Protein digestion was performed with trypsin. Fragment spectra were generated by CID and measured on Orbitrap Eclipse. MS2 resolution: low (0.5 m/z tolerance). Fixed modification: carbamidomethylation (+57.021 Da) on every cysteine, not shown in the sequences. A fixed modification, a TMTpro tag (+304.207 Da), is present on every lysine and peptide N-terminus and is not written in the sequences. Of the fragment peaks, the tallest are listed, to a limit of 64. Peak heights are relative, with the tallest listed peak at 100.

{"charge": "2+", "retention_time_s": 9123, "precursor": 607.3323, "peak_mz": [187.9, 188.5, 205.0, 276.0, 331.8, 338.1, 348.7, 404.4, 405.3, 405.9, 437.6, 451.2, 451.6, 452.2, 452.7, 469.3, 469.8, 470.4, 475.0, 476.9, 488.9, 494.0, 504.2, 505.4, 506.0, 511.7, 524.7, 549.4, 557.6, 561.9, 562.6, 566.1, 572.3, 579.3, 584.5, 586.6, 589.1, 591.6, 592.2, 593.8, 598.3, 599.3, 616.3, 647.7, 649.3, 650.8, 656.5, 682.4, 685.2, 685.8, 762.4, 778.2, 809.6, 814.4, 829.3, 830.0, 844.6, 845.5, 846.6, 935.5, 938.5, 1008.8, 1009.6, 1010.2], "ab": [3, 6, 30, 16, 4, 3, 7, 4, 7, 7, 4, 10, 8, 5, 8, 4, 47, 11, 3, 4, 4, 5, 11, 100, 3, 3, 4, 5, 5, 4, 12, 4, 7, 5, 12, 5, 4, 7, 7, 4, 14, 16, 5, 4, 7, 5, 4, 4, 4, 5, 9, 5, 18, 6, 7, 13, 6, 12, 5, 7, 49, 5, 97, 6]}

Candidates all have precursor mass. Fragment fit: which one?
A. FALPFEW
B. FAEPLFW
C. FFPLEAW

Which one? C, FFPLEAW. For the b and y ions, the match counts are 4 for A, 5 for B and 9 for C.

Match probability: 0.98
Peak labels:
1009.6 b_6
938.5 b_5
205.0 y_1
809.6 b_4
276.0 y_2
599.3 b_2
598.3 p-18^2+
762.4 y_6
405.3 y_3